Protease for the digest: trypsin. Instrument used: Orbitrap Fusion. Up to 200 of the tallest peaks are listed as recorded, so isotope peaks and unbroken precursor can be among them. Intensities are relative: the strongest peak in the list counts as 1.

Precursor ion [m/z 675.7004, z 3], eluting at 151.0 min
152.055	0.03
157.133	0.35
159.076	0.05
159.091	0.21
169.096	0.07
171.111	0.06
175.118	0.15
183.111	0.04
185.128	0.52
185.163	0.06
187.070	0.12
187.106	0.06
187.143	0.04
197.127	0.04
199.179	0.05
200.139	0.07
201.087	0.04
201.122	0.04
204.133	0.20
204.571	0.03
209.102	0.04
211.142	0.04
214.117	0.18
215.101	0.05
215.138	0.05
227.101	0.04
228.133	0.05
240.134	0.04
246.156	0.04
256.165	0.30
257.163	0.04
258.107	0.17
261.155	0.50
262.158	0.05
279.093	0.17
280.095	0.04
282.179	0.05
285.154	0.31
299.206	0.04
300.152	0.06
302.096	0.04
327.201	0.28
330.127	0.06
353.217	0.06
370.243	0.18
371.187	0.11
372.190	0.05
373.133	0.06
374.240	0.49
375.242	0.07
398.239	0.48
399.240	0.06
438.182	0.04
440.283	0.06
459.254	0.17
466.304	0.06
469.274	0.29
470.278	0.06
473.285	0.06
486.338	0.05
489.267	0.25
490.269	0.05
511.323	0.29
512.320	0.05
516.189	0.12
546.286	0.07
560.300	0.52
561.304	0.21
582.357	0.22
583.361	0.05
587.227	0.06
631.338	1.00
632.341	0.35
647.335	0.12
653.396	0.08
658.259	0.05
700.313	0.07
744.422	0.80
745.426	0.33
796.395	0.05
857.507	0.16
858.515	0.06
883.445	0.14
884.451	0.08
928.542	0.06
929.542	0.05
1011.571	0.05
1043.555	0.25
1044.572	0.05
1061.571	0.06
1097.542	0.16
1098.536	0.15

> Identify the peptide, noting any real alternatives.
IAAAALAADDVDALLAADLGGK (firm)

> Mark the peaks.
204.133 y(2)
261.155 y(3)
374.240 y(4)
489.267 y(5)
560.300 y(6)
631.338 y(7)
744.422 y(8)
857.507 y(9)
928.542 y(10)
185.128 b(2)
256.165 b(3)
327.201 b(4)
398.239 b(5)
511.323 b(6)
582.357 b(7)
653.396 b(8)
883.445 b(10)
1097.542 b(12)
187.106 y(2)-NH3
157.133 a(2)
299.206 a(4)
370.243 a(5)
159.076 int AD-CO
171.111 int LG
187.070 int AD
214.117 int AAA
215.101 int DV
228.133 int LGG
258.107 int AAD
285.154 int AAAA
300.152 int DAL
302.096 int ADD
330.127 int DDV
373.133 int AADD
262.158 y(3) iso1
375.242 y(4) iso1
399.240 b(5) iso1
490.269 y(5) iso1
561.304 y(6) iso1
583.361 b(7) iso1
632.341 y(7) iso1
745.426 y(8) iso1
858.515 y(9) iso1
884.451 b(10) iso1
929.542 y(10) iso1
1098.536 b(12) iso1

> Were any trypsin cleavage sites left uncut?
No, none.

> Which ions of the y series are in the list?
y2, y3, y4, y5, y6, y7, y8, y9 and y10.